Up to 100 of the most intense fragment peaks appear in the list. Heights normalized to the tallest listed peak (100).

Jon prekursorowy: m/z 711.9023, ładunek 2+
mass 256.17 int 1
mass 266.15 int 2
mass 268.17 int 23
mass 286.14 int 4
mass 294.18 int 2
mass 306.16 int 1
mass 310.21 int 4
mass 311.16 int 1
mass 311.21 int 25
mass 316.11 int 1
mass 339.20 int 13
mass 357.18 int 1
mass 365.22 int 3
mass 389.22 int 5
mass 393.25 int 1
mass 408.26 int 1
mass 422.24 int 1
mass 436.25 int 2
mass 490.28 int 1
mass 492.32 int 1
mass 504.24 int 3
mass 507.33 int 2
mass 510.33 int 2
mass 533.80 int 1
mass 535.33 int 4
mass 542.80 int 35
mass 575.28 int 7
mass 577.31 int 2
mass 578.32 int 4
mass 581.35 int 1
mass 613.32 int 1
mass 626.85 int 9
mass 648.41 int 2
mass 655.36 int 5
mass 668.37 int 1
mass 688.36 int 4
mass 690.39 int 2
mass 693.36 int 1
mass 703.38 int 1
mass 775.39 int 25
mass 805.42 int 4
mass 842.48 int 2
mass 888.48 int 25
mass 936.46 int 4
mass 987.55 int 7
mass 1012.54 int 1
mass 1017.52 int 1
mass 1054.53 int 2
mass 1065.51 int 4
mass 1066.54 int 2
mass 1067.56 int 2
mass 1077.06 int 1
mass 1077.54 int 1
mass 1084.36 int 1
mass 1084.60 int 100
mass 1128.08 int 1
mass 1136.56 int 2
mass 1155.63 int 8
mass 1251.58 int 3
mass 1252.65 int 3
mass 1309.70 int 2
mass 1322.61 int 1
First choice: LGPAPVISLADVDR, 99%
Elemental formula: C63H107N17O20
Precursor mass error: +1.6 ppm
Cleavages seen: 11 of 13
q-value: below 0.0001
Organism: Myxococcus xanthus
Residues the ladder does not order: V12-R14
Assigned peaks: 389.22 is y(3) | 504.24 is y(4) | 575.28 is y(5) | 688.36 is y(6) | 775.39 is y(7) | 888.48 is y(8) | 987.55 is y(9) | 1084.60 is y(10) | 542.80 is y(10)^2 | 1155.63 is y(11) | 578.32 is y(11)^2 | 626.85 is y(12)^2 | 1309.70 is y(13) | 655.36 is y(13)^2 | 268.17 is b(3) | 339.20 is b(4) | 436.25 is b(5) | 535.33 is b(6) | 648.41 is b(7) | 533.80 is y(10)-H2O^2 | 311.21 is a(4) | 408.26 is a(5) | 507.33 is a(6) | 703.38 is precursor-NH3^2 | 266.15 is internal PAP | 310.21 is internal PVI | 365.22 is internal PAPV | 510.33 is internal PVISL
Probable co-eluting peptide: VADAEMDLSAIMR (2+, m/z 711.34): 286.14 is b(3) | 306.16 is y(2) | 357.18 is b(4) | 490.28 is y(4) | 577.31 is y(5) | 690.39 is y(6) | 805.42 is y(7) | 936.46 is y(8) | 1065.51 is y(9) | 1322.61 is y(12)

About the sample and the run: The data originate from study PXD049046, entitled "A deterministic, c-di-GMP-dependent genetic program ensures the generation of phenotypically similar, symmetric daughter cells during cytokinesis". Sample source (organism): Myxococcus xanthus. The sample: material: cells; treatment: biotin 100 µM and cephalexin 35 µg/ml; time: 4 h; medium: 1% CTT liquid medium; extract: streptavidin enrichment of biotinylated proteins, on-bead tryptic digest. Proteins were proteolysed with trypsin. Tandem mass spectra were obtained on Orbitrap Exploris 480 by means of HCD fragmentation.